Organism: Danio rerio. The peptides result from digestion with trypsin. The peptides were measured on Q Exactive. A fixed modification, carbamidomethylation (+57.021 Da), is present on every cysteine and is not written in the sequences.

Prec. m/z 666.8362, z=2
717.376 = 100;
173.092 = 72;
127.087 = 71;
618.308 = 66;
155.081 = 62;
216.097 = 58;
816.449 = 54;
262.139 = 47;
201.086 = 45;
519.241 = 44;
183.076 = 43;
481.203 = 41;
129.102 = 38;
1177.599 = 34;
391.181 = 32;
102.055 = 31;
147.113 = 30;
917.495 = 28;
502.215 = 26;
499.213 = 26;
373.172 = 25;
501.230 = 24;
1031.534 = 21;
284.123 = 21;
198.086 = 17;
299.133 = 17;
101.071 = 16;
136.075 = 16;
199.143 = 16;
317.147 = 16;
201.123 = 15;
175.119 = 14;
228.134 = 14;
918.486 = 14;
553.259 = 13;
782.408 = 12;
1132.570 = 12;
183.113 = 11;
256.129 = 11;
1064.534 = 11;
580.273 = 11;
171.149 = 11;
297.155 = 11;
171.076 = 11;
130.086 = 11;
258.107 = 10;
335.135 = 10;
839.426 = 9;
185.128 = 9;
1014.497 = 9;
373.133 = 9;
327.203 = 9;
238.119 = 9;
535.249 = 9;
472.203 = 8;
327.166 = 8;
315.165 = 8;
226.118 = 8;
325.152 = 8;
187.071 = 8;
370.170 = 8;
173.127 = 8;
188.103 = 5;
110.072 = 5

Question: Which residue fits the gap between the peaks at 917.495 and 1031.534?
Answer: The gap comes to 114.039. The residue that fits is asparagine (N), residue mass 114.043.

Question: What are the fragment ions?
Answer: 147.113 = y1, 262.139 = y2, 391.181 = y3, 519.241 = y4, 618.308 = y5, 717.376 = y6, 816.449 = y7, 917.495 = y8, 1031.534 = y9, 201.086 = b2, 129.102 = y1-H2O, 130.086 = y1-NH3, 373.172 = y3-H2O, 501.230 = y4-H2O, 502.215 = y4-NH3, 183.076 = b2-H2O, 284.123 = b3-H2O, 499.213 = b5-H2O, 102.055 = a1, 173.092 = a2, 171.149 = internal-VV-CO, 173.127 = internal-TV-CO, 183.113 = internal-TV-H2O, 188.103 = internal-TN-CO, 198.086 = internal-TN-H2O, 199.143 = internal-VV, 201.123 = internal-TV, 216.097 = internal-TN, 228.134 = internal-VQ, 258.107 = internal-QE, 297.155 = internal-NTV-H2O, 299.133 = internal-TNT-H2O, 315.165 = internal-NTV, 317.147 = internal-TNT, 327.203 = internal-VVQ, 373.133 = internal-QED, 472.203 = internal-VQED, 101.071 = imm(Q)

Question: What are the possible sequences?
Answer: EATNTVVVQEDK 0.99

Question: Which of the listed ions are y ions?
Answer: y1, y2, y3, y4, y5, y6, y7, y8 and y9.